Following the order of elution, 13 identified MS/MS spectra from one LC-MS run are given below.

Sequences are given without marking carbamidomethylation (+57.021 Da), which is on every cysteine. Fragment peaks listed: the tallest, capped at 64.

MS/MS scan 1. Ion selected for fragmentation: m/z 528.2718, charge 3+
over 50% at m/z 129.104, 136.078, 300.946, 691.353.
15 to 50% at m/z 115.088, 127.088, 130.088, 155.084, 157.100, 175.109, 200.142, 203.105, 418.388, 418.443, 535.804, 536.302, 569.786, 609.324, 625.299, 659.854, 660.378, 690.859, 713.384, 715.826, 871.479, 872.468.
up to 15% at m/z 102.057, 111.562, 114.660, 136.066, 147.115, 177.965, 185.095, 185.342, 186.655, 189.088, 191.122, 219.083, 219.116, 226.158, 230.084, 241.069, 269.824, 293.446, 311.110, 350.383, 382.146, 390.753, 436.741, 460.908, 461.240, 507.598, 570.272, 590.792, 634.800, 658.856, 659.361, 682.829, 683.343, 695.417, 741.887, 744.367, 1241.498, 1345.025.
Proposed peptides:
- TTYM[Oxidation]AKPNEVERK (90%)
Modified residues: oxidation on M4 | Elemental formula: C67H111N19O23S | Precursor mass error: +7.2 ppm | Intensity explained: 38%
Fragment annotation: 147.115 y1; 660.378 y5; 871.479 y7; 535.804 y9++; 609.324 y10++; 690.859 y11++; 460.908 y11+++; 203.105 b2; 129.104 y1-H2O; 130.088 y1-NH3; 658.856 y11-CH4SO++; 185.095 b2-H2O; 175.109 a2; 382.146 internal YM[Oxidation]A; 102.057 immonium E; 136.078 immonium Y; 461.240 y11+++ isotope; 536.302 y9++ isotope; 659.361 y11-CH4SO++ isotope

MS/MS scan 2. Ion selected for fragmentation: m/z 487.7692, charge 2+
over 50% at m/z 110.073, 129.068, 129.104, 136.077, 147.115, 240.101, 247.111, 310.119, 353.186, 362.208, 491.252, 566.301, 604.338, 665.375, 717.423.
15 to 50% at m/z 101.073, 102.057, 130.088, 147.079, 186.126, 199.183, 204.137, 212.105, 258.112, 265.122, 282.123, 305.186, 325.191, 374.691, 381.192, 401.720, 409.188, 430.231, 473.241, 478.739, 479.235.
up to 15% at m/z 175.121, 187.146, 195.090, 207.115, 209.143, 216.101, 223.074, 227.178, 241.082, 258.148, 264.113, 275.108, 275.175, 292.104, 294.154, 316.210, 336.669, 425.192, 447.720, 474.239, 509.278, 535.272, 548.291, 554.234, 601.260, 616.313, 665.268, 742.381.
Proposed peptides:
- EQLIESQK (99%)
Modified residues: none | Elemental formula: C41H71N11O16 | Precursor mass error: +16.2 ppm | Intensity explained: 41%
Fragment annotation: 147.115 y1; 275.175 y2; 362.208 y3; 491.252 y4; 604.338 y5; 717.423 y6; 258.112 b2; 129.104 y1-H2O; 130.088 y1-NH3; 258.148 y2-NH3; 473.241 y4-H2O; 240.101 b2-H2O; 241.082 b2-NH3; 353.186 b3-H2O; 102.057 a1; 101.073 immonium Q

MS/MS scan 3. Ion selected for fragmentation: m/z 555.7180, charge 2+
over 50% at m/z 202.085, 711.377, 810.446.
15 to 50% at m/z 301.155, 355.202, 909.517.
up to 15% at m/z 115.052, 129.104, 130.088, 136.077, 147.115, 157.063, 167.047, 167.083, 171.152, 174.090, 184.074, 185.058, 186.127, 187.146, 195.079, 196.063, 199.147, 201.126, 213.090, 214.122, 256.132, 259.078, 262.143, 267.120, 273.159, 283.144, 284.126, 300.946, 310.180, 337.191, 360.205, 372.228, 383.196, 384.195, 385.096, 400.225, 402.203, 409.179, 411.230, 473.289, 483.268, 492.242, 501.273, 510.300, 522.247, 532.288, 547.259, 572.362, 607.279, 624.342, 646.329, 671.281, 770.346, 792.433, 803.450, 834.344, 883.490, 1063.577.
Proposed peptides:
- EM[Oxidation]YDFM[Oxidation]DK (90%)
Modified residues: oxidation on M2 and oxidation on M6 | Elemental formula: C47H67N9O18S2 | Precursor mass error: +15.2 ppm | Intensity explained: 10%
Fragment annotation: 147.115 y1; 262.143 y2; 409.179 y3; 671.281 y5; 834.344 y6; 129.104 y1-H2O; 130.088 y1-NH3; 607.279 y5-CH4SO; 770.346 y6-CH4SO; 213.090 b2-CH4SO; 259.078 b2-H2O; 136.077 immonium Y

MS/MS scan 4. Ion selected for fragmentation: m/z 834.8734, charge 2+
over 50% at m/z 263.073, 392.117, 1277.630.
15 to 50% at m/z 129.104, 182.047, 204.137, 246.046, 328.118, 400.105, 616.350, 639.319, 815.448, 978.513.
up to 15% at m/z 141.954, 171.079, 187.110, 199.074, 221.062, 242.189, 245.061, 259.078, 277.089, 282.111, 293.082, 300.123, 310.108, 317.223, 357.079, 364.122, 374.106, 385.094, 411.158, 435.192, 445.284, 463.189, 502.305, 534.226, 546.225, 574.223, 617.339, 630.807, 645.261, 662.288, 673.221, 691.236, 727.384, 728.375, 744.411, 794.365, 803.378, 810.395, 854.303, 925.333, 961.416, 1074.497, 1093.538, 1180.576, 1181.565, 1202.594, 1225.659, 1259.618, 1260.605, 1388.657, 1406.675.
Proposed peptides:
- DM[Oxidation]EPSDYAQNGQLKG (99%)
Modified residues: oxidation on M2 | Elemental formula: C68H105N19O28S | Precursor mass error: +13.5 ppm | Intensity explained: 72%
Fragment annotation: 204.137 y2; 317.223 y3; 445.284 y4; 502.305 y5; 616.350 y6; 744.411 y7; 815.448 y8; 978.513 y9; 1093.538 y10; 1180.576 y11; 1277.630 y12; 639.319 y12++; 1406.675 y13; 263.073 b2; 392.117 b3; 691.236 b6; 854.303 b7; 925.333 b8; 187.110 y2-NH3; 727.384 y7-NH3; 1259.618 y12-H2O; 1260.605 y12-NH3; 630.807 y12-NH3++; 1388.657 y13-H2O; 199.074 b2-CH4SO; 245.061 b2-H2O; 328.118 b3-CH4SO; 374.106 b3-H2O; 673.221 b6-H2O; 364.122 a3; 242.189 internal LK; 259.078 internal M[Oxidation]E-H2O; 277.089 internal M[Oxidation]E; 282.111 internal PSD-H2O; 300.123 internal PSD; 463.189 internal PSDY; 534.226 internal PSDYA; 662.288 internal PSDYAQ

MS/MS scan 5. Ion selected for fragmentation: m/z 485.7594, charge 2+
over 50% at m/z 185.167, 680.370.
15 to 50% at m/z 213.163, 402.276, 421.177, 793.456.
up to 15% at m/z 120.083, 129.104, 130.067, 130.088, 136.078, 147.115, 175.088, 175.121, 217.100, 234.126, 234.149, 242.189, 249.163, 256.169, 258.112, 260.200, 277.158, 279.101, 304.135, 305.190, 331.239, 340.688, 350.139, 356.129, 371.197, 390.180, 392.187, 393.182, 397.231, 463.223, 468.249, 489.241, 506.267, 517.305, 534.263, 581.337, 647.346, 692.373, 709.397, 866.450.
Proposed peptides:
- NFQIYASK (90%)
Modified residues: none | Elemental formula: C45H67N11O13 | Precursor mass error: +12.6 ppm | Intensity explained: 13%
Fragment annotation: 147.115 y1; 234.149 y2; 305.190 y3; 468.249 y4; 581.337 y5; 709.397 y6; 390.180 b3; 129.104 y1-H2O; 130.088 y1-NH3; 692.373 y6-NH3; 234.126 a2; 120.083 immonium F; 136.078 immonium Y

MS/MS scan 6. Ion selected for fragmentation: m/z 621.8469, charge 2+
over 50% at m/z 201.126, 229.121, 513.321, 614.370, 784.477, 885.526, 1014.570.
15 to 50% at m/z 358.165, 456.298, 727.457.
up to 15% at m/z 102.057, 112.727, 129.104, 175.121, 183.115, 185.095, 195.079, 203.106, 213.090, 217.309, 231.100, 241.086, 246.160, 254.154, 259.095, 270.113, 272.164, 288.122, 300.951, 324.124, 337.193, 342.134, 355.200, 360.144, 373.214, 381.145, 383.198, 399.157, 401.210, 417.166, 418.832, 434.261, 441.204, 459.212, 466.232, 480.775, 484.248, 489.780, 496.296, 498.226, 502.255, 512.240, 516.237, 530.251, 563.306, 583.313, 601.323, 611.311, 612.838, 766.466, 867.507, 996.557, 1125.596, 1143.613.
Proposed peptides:
- VEETGLTGPIAR (99%)
Modified residues: none | Elemental formula: C53H91N15O19 | Precursor mass error: +14.2 ppm | Intensity explained: 90%
Fragment annotation: 175.121 y1; 246.160 y2; 456.298 y4; 513.321 y5; 614.370 y6; 727.457 y7; 784.477 y8; 885.526 y9; 1014.570 y10; 1143.613 y11; 229.121 b2; 358.165 b3; 459.212 b4; 516.237 b5; 496.296 y5-NH3; 766.466 y8-H2O; 867.507 y9-H2O; 434.261 y9-H2O++; 996.557 y10-H2O; 1125.596 y11-H2O; 563.306 y11-H2O++; 441.204 b4-H2O; 498.226 b5-H2O; 611.311 b6-H2O; 201.126 a2; 612.838 parent-H2O++; 203.106 internal ET-CO; 213.090 internal ET-H2O; 231.100 internal ET; 241.086 internal EE-H2O; 254.154 internal TGL-H2O; 259.095 internal EE; 270.113 internal ETG-H2O; 272.164 internal TGL; 288.122 internal ETG; 342.134 internal EET-H2O; 360.144 internal EET; 373.214 internal TGLT; 401.210 internal ETGL; 417.166 internal EETG; 102.057 immonium E

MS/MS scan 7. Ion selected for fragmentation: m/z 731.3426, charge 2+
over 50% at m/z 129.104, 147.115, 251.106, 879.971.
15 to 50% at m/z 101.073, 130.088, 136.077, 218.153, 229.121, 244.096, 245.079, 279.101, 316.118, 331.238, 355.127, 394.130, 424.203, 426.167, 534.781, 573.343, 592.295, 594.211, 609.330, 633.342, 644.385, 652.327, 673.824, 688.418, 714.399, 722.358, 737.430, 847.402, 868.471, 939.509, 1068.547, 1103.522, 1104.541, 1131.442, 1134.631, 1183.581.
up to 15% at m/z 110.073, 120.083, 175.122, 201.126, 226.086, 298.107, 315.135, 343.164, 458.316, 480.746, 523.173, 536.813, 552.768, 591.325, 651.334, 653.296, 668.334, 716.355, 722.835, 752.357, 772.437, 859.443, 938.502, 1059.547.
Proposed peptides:
- DYDEAMKYDLAK (99%)
Modified residues: none | Elemental formula: C64H96N14O23S | Precursor mass error: +14.6 ppm | Intensity explained: 55%
Fragment annotation: 147.115 y1; 218.153 y2; 331.238 y3; 609.330 y5; 737.430 y6; 868.471 y7; 939.509 y8; 1068.547 y9; 534.781 y9++; 1183.581 y10; 592.295 y10++; 673.824 y11++; 279.101 b2; 394.130 b3; 523.173 b4; 594.211 b5; 1131.442 b9; 129.104 y1-H2O; 130.088 y1-NH3; 201.126 y2-NH3; 591.325 y5-H2O; 251.106 a2; 229.121 internal DL; 245.079 internal DE; 298.107 internal DEA-H2O; 316.118 internal DEA; 136.077 immonium Y
Likely interfering peptide: TCIHPTHIVPVNSQYVISK, 3+, precursor 731.73. Ions: 847.402 b7; 938.502 y8; 1059.547 b9; 1134.631 y10

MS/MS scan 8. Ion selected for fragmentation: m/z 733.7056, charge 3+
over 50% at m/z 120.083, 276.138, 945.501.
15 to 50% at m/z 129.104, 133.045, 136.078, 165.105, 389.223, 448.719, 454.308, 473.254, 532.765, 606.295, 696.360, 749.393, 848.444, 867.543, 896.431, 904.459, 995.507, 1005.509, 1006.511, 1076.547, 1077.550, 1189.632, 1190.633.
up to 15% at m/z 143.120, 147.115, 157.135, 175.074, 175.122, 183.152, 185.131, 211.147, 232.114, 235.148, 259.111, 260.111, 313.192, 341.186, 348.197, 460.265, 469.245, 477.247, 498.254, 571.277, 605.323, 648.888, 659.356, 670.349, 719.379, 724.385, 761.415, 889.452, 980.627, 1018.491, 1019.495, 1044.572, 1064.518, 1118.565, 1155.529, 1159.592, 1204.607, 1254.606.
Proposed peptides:
- SSSKPYVM[Oxidation]VCVPSGVTEVEK (99%)
Modified residues: oxidation on M8 | Elemental formula: C94H155N23O33S2 | Precursor mass error: +15.9 ppm | Intensity explained: 39%
Fragment annotation: 147.115 y1; 605.323 y5; 761.415 y7; 848.444 y8; 945.501 y9; 473.254 y9++; 1044.572 y10; 1204.607 y11; 175.074 b2; 749.393 b7; 896.431 b8; 448.719 b8++; 995.507 b9; 498.254 b9++; 1155.529 b10; 1254.606 b11; 129.104 y1-H2O; 469.245 b5-H2O; 1018.491 b19-NH3++; 313.192 internal SKP; 341.186 internal VPSG; 389.223 internal KPY; 571.277 internal PSGVTE; 133.045 immonium C(cam); 136.078 immonium Y

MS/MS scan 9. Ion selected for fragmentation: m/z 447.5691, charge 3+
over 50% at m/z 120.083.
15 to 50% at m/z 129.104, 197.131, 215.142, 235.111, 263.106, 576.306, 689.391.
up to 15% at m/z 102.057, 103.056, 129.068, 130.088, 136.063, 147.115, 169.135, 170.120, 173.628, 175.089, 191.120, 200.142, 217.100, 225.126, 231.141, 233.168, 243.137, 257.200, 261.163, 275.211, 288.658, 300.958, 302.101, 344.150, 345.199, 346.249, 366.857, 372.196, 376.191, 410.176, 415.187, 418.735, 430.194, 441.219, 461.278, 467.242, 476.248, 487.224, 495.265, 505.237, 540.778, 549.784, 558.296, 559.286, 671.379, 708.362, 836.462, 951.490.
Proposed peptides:
- EIFDFIDDAKK (99%)
Modified residues: none | Elemental formula: C62H93N13O20 | Precursor mass error: +14.5 ppm | Intensity explained: 83%
Fragment annotation: 147.115 y1; 275.211 y2; 346.249 y3; 173.628 y3++; 461.278 y4; 231.141 y4++; 576.306 y5; 288.658 y5++; 689.391 y6; 345.199 y6++; 836.462 y7; 418.735 y7++; 951.490 y8; 476.248 y8++; 549.784 y9++; 366.857 y9+++; 243.137 b2; 505.237 b4; 129.104 y1-H2O; 130.088 y1-NH3; 257.200 y2-H2O; 558.296 y5-H2O; 671.379 y6-H2O; 467.242 y8-H2O++; 540.778 y9-H2O++; 225.126 b2-H2O; 372.196 b3-H2O; 487.224 b4-H2O; 102.057 a1; 215.142 a2; 200.142 internal AK; 233.168 internal IF-CO; 235.111 internal FD-CO; 261.163 internal IF; 263.106 internal FD; 302.101 internal DDA; 344.150 internal IDD; 376.191 internal IFD; 410.176 internal FDF; 415.187 internal IDDA; 120.083 immonium F

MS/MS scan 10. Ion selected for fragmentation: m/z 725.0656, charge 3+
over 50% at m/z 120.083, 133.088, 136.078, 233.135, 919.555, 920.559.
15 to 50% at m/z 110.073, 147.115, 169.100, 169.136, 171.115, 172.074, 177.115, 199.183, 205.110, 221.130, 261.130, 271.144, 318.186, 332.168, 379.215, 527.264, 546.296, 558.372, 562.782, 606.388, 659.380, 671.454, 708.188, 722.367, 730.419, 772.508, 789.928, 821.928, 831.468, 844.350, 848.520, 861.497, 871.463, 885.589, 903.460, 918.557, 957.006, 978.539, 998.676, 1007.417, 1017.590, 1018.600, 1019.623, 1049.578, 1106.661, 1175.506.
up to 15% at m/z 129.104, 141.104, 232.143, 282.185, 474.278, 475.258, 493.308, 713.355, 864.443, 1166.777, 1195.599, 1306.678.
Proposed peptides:
- FVHNDACYPAIITIGQLIK (90%)
Modified residues: only the fixed ones | Elemental formula: C100H157N25O27S | Precursor mass error: +16.0 ppm | Intensity explained: 22%
Fragment annotation: 147.115 y1; 558.372 y5; 671.454 y6; 772.508 y7; 885.589 y8; 998.676 y9; 1166.777 y11; 844.350 b7; 1007.417 b8; 1175.506 b10; 129.104 y1-H2O; 110.073 immonium H; 120.083 immonium F; 136.078 immonium Y
Likely interfering peptide: M[Oxidation]LADIAVHDAAAFTALAEQAK, 3+, precursor 725.04. Ions: 261.130 b2; 332.168 b3; 475.258 y4; 546.296 y5; 659.380 y6; 730.419 y7; 831.468 y8; 978.539 y9; 1049.578 y10; 1195.599 b12; 1306.678 y13

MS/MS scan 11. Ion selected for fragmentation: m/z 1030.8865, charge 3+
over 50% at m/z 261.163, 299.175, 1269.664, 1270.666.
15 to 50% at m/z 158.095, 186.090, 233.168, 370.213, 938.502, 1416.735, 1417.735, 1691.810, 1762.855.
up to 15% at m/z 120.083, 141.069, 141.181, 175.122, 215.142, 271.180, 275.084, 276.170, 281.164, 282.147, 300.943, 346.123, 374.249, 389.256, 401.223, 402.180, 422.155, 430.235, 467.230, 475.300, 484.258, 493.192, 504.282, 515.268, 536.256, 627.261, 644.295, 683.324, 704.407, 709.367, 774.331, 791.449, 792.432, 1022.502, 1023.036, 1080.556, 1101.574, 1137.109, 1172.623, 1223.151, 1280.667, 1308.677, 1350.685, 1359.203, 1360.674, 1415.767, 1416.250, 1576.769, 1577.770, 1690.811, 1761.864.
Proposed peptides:
- IFITGNTAIDALQETVKEEYQHEVLTK (90%)
Modified residues: none | Elemental formula: C138H220N34O46 | Precursor mass error: +14.7 ppm | Intensity explained: 20%
Fragment annotation: 1023.036 y17++; 1080.556 y18++; 1137.109 y19++; 1172.623 y20++; 1223.151 y21++; 1308.677 y23++; 1359.203 y24++; 1415.767 y25++; 261.163 b2; 374.249 b3; 475.300 b4; 1350.685 y24-NH3++; 233.168 a2; 120.083 immonium F

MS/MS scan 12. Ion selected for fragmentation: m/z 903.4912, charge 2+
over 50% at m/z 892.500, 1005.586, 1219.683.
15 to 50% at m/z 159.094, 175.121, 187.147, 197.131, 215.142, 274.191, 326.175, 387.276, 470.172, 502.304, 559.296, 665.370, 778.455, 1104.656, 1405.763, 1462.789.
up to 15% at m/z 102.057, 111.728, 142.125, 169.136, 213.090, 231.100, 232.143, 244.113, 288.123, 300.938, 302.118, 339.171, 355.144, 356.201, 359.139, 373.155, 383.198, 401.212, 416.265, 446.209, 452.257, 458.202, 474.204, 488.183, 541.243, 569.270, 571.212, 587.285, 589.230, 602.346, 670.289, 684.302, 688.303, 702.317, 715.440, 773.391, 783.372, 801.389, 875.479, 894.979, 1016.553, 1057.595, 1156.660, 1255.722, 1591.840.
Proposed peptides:
- LTEGWDVLNLYDIVR (99%)
Modified residues: none | Elemental formula: C83H128N20O25 | Precursor mass error: +17.7 ppm | Intensity explained: 85%
Fragment annotation: 175.121 y1; 274.191 y2; 387.276 y3; 502.304 y4; 665.370 y5; 778.455 y6; 892.500 y7; 1005.586 y8; 1104.656 y9; 1219.683 y10; 1405.763 y11; 1462.789 y12; 1591.840 y13; 215.142 b2; 401.212 b4; 587.285 b5; 702.317 b6; 801.389 b7; 875.479 y7-NH3; 197.131 b2-H2O; 326.175 b3-H2O; 383.198 b4-H2O; 684.302 b6-H2O; 783.372 b7-H2O; 187.147 a2; 559.296 a5; 773.391 a7; 894.979 parent-NH3++; 213.090 internal TE-H2O; 231.100 internal TE; 244.113 internal GW; 288.123 internal TEG; 302.118 internal WD; 355.144 internal EGW-H2O; 359.139 internal GWD; 373.155 internal EGW; 474.204 internal TEGW; 488.183 internal EGWD; 102.057 immonium E; 159.094 immonium W

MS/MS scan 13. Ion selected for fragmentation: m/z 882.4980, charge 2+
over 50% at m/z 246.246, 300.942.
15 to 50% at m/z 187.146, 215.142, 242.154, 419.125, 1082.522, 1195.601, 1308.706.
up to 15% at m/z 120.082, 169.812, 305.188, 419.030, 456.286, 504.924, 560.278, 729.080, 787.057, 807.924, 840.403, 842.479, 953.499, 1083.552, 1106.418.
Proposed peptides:
- TLIQLIELCEFVASK (90%)
Modified residues: only the fixed ones | Elemental formula: C80H134N18O24S | Precursor mass error: +15.6 ppm | Intensity explained: 37%
Fragment annotation: 305.188 y3; 840.403 y7; 953.499 y8; 1082.522 y9; 1195.601 y10; 1308.706 y11; 215.142 b2; 456.286 b4; 187.146 a2; 120.082 immonium F

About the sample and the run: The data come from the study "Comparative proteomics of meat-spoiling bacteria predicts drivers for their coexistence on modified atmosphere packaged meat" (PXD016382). Conditions of this sample: material: bacterial cells; medium: meat simulation medium; time: exponential growth phase. The digesting enzyme was trypsin. Instrument: Q Exactive HF-X (fragmentation by HCD).